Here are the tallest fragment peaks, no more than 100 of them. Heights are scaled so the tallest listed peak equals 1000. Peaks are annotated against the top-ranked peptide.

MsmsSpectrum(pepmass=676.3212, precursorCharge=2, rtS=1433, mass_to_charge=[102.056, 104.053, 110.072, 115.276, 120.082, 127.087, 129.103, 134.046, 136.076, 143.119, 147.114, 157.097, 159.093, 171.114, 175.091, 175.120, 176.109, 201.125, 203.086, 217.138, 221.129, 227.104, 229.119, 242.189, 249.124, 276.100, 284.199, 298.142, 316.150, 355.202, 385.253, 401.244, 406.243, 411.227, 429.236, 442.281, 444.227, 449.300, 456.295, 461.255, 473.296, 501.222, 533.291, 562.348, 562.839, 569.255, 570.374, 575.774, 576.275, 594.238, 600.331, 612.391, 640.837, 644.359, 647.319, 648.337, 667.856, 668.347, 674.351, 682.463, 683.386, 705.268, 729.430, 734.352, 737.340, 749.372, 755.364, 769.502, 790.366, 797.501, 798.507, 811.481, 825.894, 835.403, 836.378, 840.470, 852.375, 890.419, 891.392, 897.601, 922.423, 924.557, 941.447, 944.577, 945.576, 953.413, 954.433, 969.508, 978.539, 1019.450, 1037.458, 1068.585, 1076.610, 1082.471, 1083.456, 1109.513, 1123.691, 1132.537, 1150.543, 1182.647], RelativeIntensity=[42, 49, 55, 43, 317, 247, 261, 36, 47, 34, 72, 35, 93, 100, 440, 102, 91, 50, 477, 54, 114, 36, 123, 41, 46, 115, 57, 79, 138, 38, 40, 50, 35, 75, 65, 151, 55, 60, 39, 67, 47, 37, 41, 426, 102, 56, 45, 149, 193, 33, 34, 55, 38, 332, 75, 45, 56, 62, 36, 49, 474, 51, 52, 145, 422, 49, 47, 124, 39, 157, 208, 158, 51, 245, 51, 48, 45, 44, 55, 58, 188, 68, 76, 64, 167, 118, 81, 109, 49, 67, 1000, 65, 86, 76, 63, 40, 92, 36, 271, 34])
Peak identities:
* 203.086 = b(2)
* 175.091 = a(2)
* 129.103 = y(1)-H2O
* 835.403 = y(7)
* 576.275 = y(4)
* 922.423 = y(8)
* 734.352 = y(6)
* 159.093 = immonium W
* 647.319 = y(5)
* 147.114 = y(1)
* 1019.450 = b(10)
* 461.255 = y(3)
* 444.227 = y(3)-NH3
* 891.392 = b(9)
* 104.053 = immonium M
* 1132.537 = y(10)-NH3
Candidate peptides: {"AMINSTSADQWK": "99%"}
Modifications: none
Chemical formula: C57H90N16O20S
Calculated monoisotopic mass: 1350.6238 Da
Share of listed intensity explained: 22%
Residues the ladder does not order: A1-M2, I3-N4
Further peaks fit a co-eluting peptide: AGM(+15.99)MFGGIKPGLR, 2+, precursor 675.86. Ions: y(1) 175.120, b(3) 276.100, y(4) 442.281, y(5) 570.374, y(8) 797.501, y(9) 944.577

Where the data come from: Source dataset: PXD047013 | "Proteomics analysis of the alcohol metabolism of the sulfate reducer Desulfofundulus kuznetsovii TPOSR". The biological material was derived from Desulfofundulus sp. TPOSR. The sample: strain: TPOSR (DSM 110707); genome: GCF_011393055.1; material: cells; treatment: lactate (20 mM) as electron donor; time: mid-exponential phase. Enzyme: trypsin. Run on Orbitrap Exploris 480, fragmented with HCD.